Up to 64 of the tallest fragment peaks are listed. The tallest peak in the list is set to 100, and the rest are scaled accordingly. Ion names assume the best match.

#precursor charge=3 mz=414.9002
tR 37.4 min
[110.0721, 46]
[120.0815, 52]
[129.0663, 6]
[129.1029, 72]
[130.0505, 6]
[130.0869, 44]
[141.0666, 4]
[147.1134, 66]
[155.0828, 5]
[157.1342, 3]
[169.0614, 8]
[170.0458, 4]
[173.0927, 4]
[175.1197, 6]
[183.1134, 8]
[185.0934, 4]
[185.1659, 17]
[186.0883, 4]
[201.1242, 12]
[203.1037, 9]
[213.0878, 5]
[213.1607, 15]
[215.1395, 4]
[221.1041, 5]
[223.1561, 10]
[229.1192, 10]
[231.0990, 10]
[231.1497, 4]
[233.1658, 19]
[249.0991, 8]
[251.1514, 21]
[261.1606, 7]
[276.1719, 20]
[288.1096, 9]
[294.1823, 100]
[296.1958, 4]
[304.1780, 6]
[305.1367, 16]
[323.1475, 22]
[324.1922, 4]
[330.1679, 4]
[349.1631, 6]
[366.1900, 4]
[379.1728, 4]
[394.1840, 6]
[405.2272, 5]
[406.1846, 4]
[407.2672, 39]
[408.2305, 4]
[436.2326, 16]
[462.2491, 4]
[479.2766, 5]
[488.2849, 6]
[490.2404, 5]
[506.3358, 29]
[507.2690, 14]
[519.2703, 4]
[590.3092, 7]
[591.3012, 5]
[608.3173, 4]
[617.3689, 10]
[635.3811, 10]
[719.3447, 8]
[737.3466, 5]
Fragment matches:
294.1823,y2
129.1029,y1-H2O
147.1134,y1
120.0815,Imm-F
110.0721,Imm-H
130.0869,y1-NH3
407.2672,y3
506.3358,y4
323.1475,b3
251.1514,int(HL)
276.1719,y2-H2O
233.1658,int(IF-CO)
185.1659,int(VI-CO)
305.1367,b3-H2O
436.2326,b4
213.1607,int(VI)
507.2690,b5
201.1242,int(EV-CO)
223.1561,int(HL-CO)
231.0990,int(TE)
635.3811,y5
617.3689,y5-H2O
229.1192,int(EV)
203.1037,int(TE-CO)
719.3447,b7-H2O
169.0614,b2-NH3
590.3092,b6-H2O
261.1606,int(IF)
213.0878,int(TE-H2O)
155.0828,int(AT-H2O)
479.2766,a5
490.2404,b5-NH3
330.1679,int(TEV)
608.3173,b6
173.0927,int(AT)
186.0883,b2
Peptide candidates:
1. GQHLATEVIFK (confident)
Monoisotopic mass: 1241.6768 Da
Intensity explained: 84%
Bond coverage: 9 of 10
Source protein: Torsin-1B (TOR1B, O14657)
Residues: 78-88
Species: Homo sapiens
Order taken from the database: G1-Q2

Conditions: The sample derives from Homo sapiens. The peptide ions were fragmented by HCD.